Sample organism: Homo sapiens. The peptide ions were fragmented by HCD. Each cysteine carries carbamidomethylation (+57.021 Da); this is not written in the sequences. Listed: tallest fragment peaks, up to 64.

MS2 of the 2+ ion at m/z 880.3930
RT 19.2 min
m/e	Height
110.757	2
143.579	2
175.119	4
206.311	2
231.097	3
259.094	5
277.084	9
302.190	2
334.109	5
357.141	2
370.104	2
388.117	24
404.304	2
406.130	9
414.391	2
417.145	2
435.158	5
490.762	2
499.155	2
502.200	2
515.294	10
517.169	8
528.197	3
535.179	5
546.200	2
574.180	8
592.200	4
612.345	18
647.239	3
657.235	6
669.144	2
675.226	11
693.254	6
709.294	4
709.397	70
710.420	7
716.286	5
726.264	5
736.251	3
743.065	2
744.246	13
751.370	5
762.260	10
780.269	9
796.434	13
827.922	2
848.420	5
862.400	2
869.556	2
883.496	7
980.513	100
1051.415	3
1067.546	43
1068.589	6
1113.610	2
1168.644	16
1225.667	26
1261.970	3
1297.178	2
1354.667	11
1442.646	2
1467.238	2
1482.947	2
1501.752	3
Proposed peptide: EEM[+15.9949]EGTSPSSPPPSGVR
ID confidence: 99%
Other contenders: nothing close
Formula: C71H114N20O30S; Theoretical neutral mass: 1758.7730 Da; Precursor mass error: -0.9 ppm; Bond coverage: 11 of 16; Observed mass: 1758.771 Da
What each peak is:
- y1, 175.119
- a2, 231.097
- b2, 259.094
- EM[+15.9949] internal, 277.084
- M[+15.9949]EG internal, 334.109
- b3-H2O, 388.117
- b3, 406.130
- M[+15.9949]EGT internal, 435.158
- y10^2+, 490.762
- y5, 515.294
- b4-H2O, 517.169
- b5-CH4SO, 528.197
- b4, 535.179
- b5-H2O, 574.180
- b5, 592.200
- y6, 612.345
- b6-H2O, 675.226
- y7, 709.397
- b7-H2O, 762.260
- b7, 780.269
- y8, 796.434
- y10, 980.513
- y11, 1067.546
- y14, 1354.667